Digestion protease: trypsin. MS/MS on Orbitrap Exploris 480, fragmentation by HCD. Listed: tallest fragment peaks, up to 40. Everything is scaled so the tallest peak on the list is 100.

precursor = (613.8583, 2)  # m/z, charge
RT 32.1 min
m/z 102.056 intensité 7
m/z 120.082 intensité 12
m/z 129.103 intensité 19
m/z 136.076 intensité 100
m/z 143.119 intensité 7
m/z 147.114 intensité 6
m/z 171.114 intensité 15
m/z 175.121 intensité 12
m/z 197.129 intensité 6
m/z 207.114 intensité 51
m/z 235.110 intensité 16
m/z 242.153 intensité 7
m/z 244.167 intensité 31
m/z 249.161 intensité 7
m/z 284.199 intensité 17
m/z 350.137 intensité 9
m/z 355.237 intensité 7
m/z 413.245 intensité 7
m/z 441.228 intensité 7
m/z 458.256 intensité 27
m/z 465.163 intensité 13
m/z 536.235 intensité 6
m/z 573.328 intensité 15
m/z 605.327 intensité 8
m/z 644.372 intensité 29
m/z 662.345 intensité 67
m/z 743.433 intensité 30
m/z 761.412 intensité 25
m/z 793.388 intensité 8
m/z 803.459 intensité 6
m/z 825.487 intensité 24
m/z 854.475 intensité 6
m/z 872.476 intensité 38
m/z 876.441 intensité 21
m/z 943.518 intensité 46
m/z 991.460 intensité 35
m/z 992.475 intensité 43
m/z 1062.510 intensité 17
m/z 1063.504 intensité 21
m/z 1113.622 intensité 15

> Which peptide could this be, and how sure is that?
- LGLAEVASELPK (confident, 99%)

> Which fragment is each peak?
{"y9": 943.52, "y8": 872.48, "y2": 244.17, "y7": 743.43, "y6": 644.37, "y1-H2O": 129.10, "b3": 284.20, "y5": 573.33, "y11": 1113.62, "b2": 171.11, "immonium E": 102.06, "int. GLA": 242.15, "a2": 143.12, "int. LAEV": 413.25, "b4": 355.24, "y8-H2O": 854.48, "y1": 147.11}
Probable co-eluting peptide: YADDVGFPWR, 2+, precursor 613.29. Ions: y1 175.12, b2 235.11, b3 350.14, y3 458.26, b4 465.16, y4 605.33, y5 662.35, y6 761.41, y7 876.44, y9 1062.51